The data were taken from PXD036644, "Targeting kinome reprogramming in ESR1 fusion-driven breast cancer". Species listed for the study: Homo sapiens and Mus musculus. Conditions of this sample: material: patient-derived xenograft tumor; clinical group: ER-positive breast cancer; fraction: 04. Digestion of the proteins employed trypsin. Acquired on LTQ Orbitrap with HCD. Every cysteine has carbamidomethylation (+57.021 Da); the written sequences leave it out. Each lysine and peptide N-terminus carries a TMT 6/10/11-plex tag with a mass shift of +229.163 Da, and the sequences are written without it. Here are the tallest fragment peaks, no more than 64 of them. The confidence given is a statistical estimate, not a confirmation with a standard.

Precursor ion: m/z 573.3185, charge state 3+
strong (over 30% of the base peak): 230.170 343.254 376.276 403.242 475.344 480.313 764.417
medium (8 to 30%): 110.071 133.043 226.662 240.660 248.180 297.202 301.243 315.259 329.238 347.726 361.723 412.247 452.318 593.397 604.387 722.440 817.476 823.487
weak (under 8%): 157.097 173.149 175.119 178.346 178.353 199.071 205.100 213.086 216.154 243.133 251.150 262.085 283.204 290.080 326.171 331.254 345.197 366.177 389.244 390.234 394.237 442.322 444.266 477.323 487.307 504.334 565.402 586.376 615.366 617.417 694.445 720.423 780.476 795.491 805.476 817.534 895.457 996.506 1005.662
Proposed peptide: IHLETMCEVK - 0.99
Mods: only the fixed ones; Molecular formula: C69[13C]8H130N16[15N]2O21S2; Error: +1.6 ppm; Intensity explained: 77%; Cleavages seen: 9 of 9; Protein: Pyridine nucleotide-disulfide oxidoreductase domain-containing protein 1 (PYROXD1, Q8WU10); Neutral mass: 1716.934 Da; Residues whose order the peaks leave open: none
Marked peaks: 376.276 -> y1 +K | 475.344 -> y2 +V | 604.387 -> y3 +E | 764.417 -> y4 +C | 895.457 -> y5 +M | 996.506 -> y6 +T | 343.254 -> b1 +I | 480.313 -> b2 +H | 240.660 -> b2 2+ | 593.397 -> b3 +L | 297.202 -> b3 2+ | 722.440 -> b4 +E | 361.723 -> b4 2+ | 823.487 -> b5 +T | 412.247 -> b5 2+ | 586.376 -> y3-H2O | 805.476 -> b5-H2O | 403.242 -> b5-H2O 2+ | 315.259 -> a1 | 452.318 -> a2 | 565.402 -> a3 | 694.445 -> a4 | 795.491 -> a5 | 243.133 -> int. LE | 251.150 -> int. HL | 262.085 -> int. CE-CO | 290.080 -> int. CE | 110.071 -> imm. H | 133.043 -> imm. C(cam) | 230.170 -> tag ion